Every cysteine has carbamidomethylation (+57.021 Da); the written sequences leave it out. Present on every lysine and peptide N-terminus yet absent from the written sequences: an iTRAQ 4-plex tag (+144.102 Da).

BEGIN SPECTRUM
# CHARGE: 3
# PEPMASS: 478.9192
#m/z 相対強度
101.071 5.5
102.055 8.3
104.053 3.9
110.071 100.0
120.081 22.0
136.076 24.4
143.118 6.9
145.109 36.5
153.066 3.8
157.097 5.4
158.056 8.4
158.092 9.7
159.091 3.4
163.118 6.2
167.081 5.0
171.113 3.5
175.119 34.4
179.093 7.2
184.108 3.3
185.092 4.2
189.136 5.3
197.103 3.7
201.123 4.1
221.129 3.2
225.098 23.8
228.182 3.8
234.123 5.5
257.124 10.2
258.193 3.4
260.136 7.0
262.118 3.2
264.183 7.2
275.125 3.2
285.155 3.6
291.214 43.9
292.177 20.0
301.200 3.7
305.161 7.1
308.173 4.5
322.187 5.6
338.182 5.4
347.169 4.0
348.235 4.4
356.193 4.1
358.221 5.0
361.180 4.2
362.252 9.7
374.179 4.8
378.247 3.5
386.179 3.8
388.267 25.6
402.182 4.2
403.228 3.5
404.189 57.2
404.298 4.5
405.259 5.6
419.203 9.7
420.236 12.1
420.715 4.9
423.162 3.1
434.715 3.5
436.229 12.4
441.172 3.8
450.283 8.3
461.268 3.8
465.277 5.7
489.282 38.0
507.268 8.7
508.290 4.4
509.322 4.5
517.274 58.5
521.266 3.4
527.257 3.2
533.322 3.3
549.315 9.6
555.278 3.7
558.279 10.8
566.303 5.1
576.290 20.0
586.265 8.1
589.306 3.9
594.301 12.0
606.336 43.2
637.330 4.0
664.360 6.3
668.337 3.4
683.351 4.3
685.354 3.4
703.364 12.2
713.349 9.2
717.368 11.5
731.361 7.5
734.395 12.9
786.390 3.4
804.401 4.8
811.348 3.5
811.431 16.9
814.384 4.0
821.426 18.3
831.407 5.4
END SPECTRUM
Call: DSGLPSQGLNFR
Reliability: almost certain
Alternatives: none close
Modified residues: only the fixed ones | Molecular formula: C59[13C]3H99N18[15N]O20 | Matched intensity: 40% | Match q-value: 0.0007 | Taxon: Mus musculus
Fragment assignments: 175.12 (y_1 +R); 322.19 (y_2 +F); 436.23 (y_3 +N); 549.32 (y_4 +L); 606.34 (y_5 +G); 734.40 (y_6 +Q); 821.43 (y_7 +S); 260.14 (b_1 +D); 347.17 (b_2 +S); 404.19 (b_3 +G); 517.27 (b_4 +L); 158.09 (y_1-NH3); 305.16 (y_2-NH3); 419.20 (y_3-NH3); 589.31 (y_5-NH3); 717.37 (y_6-NH3); 804.40 (y_7-NH3); 386.18 (b_3-H2O); 683.35 (b_6-H2O); 489.28 (a_4); 285.16 (int. GLN); 101.07 (imm Q); 120.08 (imm F); 145.11 (intact tag)

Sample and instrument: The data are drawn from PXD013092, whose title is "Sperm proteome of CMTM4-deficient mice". Sample organism: Mus musculus. Experimental condition: material: sperm; itraq mix: Cmtm4 knockout and wild type. Proteins were proteolysed with trypsin. Measurements were performed with Q Exactive as the instrument.